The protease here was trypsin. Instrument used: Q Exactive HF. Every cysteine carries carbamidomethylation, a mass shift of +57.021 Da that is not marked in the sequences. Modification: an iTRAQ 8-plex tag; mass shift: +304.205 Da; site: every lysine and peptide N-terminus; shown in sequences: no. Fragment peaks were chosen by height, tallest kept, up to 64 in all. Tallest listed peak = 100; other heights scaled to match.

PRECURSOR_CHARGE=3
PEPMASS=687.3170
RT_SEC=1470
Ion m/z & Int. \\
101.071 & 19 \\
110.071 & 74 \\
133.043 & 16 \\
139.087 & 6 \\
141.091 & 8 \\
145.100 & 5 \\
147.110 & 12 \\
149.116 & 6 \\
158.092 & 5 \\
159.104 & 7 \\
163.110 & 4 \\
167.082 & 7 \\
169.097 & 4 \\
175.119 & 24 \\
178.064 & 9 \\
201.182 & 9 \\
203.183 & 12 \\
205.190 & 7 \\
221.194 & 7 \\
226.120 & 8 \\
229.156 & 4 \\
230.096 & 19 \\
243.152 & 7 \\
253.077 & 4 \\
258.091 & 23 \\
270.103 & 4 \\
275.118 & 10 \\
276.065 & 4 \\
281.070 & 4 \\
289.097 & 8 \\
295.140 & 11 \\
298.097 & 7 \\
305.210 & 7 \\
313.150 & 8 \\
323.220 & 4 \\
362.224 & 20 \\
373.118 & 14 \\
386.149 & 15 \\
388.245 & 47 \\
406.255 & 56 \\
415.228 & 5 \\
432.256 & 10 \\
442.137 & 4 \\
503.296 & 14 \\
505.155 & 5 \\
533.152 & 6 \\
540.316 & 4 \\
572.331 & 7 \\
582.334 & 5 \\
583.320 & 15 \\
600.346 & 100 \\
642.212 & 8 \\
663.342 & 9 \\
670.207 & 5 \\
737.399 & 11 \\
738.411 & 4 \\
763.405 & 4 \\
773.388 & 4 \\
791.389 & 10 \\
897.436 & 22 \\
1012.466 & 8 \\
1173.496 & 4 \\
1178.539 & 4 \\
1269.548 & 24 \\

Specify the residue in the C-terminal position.
Arginine [R].

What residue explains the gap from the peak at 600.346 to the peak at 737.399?
The match is histidine (H): gap 137.053, residue mass 137.059.

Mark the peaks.
y(1): 175.119
y(4): 432.256
y(5): 503.296
y(6): 600.346
y(7): 737.399
y(8): 897.436
y(9): 1012.466
y(11): 1269.548
b(1): 406.255
b(3): 663.342
y(1)-NH3: 158.092
y(4)-NH3: 415.228
y(6)-H2O: 582.334
y(6)-NH3: 583.320
b(4)-H2O: 773.388
internal PA: 169.097
internal QP: 226.120
internal PC-CO: 230.096
internal PC: 258.091
internal CH-CO: 270.103
internal CD: 276.065
internal CQ: 289.097
internal CH: 298.097
internal PAGS: 313.150
internal PCD: 373.118
internal PCQ: 386.149
internal PCDC: 533.152
internal PCDCH: 670.207
imm. Q: 101.071
imm. H: 110.071
imm. C(cam): 133.043
whole tag: 305.210

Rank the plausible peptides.
TPCQPCDCHPAGSLR (prob. 0.99)

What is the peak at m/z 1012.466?
The signal at m/z 1012.466 corresponds to y(9), namely the last 9 residues (DCHPAGSLR), charge 1+.

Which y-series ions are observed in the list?
y1, y4, y5, y6, y7, y8, y9 and y11.

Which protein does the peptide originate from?
Laminin subunit gamma 3 (A0A8C2NKI7), residues 378 to 392; it is shared, with other genes numbering 1.

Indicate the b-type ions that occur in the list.
b1 and b3.